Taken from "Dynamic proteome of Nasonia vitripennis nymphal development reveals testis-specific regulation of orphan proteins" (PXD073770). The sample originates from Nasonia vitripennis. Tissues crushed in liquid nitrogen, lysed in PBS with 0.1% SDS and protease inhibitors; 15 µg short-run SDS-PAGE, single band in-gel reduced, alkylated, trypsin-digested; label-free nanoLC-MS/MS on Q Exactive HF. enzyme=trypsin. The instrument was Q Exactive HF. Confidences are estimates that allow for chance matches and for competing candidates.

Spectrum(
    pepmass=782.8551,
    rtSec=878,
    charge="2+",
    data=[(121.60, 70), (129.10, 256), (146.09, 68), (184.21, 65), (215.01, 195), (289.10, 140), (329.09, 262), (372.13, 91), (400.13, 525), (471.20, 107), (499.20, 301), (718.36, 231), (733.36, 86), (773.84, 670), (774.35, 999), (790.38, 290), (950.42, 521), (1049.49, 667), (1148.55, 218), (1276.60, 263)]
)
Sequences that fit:
#1 QC[Carbamidomethyl]GAVVC[Carbamidomethyl]GPC[Carbamidomethyl]SNKK: 0.90
Theoretical neutral mass: 1563.6956 Da
Mass error: +0.0 ppm
Backbone bonds with an ion: 6 of 13
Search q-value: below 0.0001
Explained peaks: 774.35 (precursor-NH3++); 773.84 (precursor-H2O++); 1049.49 (y9); 400.13 (b4-NH3); 950.42 (y8); 499.20 (b5-NH3); 790.38 (y7); 1276.60 (y12); 329.09 (b3-NH3); 129.10 (y1-H2O); 1148.55 (y10); 289.10 (b2); 733.36 (y6)